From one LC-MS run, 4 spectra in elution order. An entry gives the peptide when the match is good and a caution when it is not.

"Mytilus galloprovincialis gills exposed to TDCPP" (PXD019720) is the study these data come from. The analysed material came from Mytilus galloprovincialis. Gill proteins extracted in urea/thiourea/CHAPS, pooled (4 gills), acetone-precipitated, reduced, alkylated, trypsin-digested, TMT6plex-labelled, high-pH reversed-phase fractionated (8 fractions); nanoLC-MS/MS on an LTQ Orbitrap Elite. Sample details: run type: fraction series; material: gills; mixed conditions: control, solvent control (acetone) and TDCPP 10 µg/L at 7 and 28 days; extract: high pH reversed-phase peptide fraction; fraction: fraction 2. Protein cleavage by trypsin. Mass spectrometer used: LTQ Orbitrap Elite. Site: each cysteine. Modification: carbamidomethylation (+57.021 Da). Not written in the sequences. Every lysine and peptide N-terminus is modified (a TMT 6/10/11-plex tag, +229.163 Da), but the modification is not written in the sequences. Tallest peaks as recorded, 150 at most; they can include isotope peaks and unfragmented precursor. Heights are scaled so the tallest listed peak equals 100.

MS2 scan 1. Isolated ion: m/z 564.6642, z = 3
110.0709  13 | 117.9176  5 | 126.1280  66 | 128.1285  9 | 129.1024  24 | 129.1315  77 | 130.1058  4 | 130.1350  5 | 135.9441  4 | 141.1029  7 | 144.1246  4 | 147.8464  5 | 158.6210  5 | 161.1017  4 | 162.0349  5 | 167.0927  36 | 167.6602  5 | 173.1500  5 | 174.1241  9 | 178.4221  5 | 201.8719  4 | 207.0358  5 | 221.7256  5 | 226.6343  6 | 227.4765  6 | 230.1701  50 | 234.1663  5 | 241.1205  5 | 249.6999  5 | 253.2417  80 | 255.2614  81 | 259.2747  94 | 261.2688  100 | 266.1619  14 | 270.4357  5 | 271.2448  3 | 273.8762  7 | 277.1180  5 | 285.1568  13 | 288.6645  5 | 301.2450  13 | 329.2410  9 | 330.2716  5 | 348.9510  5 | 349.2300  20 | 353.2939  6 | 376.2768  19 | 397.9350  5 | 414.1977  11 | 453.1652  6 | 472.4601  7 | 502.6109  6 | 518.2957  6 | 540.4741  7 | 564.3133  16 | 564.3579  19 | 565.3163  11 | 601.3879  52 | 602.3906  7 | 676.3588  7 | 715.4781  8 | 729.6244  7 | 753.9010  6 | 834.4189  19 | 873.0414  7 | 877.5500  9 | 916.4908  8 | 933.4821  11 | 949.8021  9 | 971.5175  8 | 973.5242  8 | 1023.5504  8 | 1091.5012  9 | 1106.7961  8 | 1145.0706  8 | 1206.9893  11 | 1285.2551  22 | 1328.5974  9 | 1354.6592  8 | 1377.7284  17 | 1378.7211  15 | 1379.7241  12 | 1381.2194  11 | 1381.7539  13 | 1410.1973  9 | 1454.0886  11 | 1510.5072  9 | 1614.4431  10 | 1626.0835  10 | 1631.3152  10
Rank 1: unassigned

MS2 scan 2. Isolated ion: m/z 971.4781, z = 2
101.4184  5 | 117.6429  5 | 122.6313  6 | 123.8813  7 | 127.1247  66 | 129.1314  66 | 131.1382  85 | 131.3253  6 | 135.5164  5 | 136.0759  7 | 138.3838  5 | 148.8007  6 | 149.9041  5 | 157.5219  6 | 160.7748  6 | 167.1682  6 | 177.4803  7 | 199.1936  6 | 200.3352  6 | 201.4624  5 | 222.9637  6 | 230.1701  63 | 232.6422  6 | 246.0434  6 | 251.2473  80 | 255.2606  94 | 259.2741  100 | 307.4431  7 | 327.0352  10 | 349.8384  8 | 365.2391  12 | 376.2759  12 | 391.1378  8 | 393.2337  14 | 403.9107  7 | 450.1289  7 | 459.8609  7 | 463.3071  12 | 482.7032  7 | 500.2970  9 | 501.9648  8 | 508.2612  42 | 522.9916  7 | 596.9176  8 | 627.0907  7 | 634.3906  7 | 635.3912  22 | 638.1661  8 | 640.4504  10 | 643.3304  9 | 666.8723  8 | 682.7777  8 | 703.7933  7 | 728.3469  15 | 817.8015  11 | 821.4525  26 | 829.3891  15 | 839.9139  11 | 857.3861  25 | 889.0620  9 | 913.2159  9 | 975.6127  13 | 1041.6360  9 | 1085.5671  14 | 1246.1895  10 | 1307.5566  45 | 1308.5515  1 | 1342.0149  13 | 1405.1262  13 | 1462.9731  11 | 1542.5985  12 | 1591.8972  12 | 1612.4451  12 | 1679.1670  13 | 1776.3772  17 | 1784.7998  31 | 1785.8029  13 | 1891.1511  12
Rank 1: YDYGETYGEATSK
Match confidence: near certain, 99%
PTMs: only the fixed ones
Calculated mass: 1940.9409 Da
Matched intensity: 42%
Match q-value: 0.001
Protein: Ciliary microtubule inner protein 2C (MGAL_10B076447, A0A8B6CXZ8)
Residues: 34-46
Assigned peaks: y1 = 376.28, y2 = 463.31, y4 = 635.39, y6 = 821.45, y8 = 1085.57, b1 = 393.23, b2 = 508.26, b4 = 728.35, b5 = 857.39, b9 = 1307.56, a1 = 365.24, a3 = 643.33, a5 = 829.39, Imm-Y = 136.08, intact tag = 230.17, reporter = 127.12, reporter = 129.13, reporter = 131.14, b9 13C = 1308.55

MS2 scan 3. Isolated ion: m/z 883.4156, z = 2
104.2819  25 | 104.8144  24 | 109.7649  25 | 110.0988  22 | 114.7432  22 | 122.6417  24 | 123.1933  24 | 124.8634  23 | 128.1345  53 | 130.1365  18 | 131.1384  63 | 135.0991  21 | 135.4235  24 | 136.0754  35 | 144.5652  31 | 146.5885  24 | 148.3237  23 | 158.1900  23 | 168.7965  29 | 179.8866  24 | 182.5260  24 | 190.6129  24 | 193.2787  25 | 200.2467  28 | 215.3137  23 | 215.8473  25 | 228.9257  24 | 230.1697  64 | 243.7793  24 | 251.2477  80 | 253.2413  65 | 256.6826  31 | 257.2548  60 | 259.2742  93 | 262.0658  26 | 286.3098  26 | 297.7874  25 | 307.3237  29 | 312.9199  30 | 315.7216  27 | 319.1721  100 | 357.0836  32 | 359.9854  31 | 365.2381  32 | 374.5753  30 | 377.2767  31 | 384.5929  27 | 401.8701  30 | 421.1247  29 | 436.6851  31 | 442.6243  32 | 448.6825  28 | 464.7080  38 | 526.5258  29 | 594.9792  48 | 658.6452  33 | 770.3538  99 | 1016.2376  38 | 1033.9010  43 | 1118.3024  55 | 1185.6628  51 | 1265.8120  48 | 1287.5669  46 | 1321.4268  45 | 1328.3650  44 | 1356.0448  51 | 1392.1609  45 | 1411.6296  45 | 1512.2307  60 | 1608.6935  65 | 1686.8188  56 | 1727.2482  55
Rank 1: YFDDAIQSYDGSR
Match confidence: toss-up, 40%
Assigned peaks: y3 = 319.17, b4 = 770.35, a1 = 365.24, Imm-Y = 136.08, intact tag = 230.17, reporter = 128.13, reporter = 130.14, reporter = 131.14

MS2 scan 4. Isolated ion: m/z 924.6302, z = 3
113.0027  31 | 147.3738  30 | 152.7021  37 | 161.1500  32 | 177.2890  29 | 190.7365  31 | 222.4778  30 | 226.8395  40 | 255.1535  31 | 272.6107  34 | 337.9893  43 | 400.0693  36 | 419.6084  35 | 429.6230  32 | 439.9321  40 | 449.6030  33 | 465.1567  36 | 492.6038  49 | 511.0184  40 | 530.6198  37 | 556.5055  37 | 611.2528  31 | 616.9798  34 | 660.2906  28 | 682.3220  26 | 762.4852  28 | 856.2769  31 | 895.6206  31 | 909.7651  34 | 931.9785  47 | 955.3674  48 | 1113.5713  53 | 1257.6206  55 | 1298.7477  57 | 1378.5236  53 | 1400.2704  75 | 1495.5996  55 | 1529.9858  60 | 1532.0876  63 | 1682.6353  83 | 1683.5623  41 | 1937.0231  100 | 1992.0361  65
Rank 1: none found